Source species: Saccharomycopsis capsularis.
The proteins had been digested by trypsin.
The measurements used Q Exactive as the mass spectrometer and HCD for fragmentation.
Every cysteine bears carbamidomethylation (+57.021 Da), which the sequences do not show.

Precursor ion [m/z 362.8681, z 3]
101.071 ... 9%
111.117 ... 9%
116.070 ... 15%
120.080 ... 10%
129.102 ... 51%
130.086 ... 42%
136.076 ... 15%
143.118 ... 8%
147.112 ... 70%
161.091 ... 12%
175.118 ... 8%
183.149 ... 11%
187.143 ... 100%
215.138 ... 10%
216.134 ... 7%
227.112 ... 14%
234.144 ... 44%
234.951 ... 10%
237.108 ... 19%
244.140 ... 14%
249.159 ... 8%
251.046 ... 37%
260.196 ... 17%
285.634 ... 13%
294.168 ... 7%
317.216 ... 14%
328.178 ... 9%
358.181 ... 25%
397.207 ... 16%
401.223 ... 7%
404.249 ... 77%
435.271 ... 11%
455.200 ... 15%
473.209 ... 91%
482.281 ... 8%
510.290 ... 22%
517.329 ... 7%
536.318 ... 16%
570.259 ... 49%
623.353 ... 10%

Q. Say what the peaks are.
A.
147.112: y1 +K
260.196: y2 +L
317.216: y3 +G
404.249: y4 +S
517.329: y5 +I
244.140: b2 +SR
358.181: b3 +N
473.209: b4 +D
237.108: b4^2
570.259: b5 +P
285.634: b5^2
129.102: y1-H2O
130.086: y1-NH3
227.112: b2-NH3
455.200: b4-H2O

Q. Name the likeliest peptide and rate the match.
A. SRNDPISGLK
ID confidence: 0.99

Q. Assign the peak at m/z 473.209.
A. The signal at m/z 473.209 is annotated b4: the first 4 residues (SRND), charge 1+.

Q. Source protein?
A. Pyruvate dehydrogenase E1 component subunit alpha (DASC09_014810, A0AAV5QHQ6, Saccharomycopsis crataegensis), residues 314 to 323.